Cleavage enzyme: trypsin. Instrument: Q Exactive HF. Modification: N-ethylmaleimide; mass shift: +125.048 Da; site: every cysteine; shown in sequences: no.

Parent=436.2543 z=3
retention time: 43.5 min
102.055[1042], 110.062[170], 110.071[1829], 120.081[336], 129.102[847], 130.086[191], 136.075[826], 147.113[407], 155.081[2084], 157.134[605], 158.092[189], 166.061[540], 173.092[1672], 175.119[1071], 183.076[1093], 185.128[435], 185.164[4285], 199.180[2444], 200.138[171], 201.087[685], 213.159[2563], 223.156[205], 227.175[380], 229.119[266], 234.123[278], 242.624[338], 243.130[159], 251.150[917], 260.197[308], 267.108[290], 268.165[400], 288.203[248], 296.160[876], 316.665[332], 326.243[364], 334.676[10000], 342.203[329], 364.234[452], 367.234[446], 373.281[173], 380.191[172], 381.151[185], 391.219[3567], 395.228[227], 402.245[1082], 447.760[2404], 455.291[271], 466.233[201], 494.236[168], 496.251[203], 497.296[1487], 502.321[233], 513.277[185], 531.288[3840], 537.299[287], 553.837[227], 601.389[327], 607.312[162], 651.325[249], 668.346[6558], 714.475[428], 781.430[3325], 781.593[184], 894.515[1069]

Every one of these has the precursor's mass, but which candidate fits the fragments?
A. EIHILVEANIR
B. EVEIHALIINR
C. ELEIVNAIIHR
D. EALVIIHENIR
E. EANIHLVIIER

Selected: D, EALVIIHENIR. Matched b and y ion counts: 5 for A, 3 for B, 2 for C, 13 for D and 3 for E.

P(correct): 99%
Assignments: {"y1+": 175.119, "y2+": 288.203, "y3+": 402.245, "y4+": 531.288, "y5+": 668.346, "y5++": 334.676, "y6+": 781.430, "y6++": 391.219, "y7+": 894.515, "y7++": 447.760, "y8++": 497.296, "y9++": 553.837, "b2+": 201.087, "y1-NH3+": 158.092, "y4-H2O+": 513.277, "y5-NH3+": 651.325, "b2-H2O+": 183.076, "b3-H2O+": 296.160, "b4-H2O+": 395.228, "a1+": 102.055, "a2+": 173.092, "int. AL-CO": 157.134, "int. AL": 185.128, "int. LV-CO": 185.164, "int. II-CO": 199.180, "int. LV": 213.159, "int. IH-CO": 223.156, "int. II": 227.175, "int. IH": 251.150, "int. HE": 267.108, "int. LVI": 326.243, "int. IIH": 364.234, "int. IHE": 380.191, "int. HEN": 381.151, "int. IHEN": 494.236, "imm H": 110.071}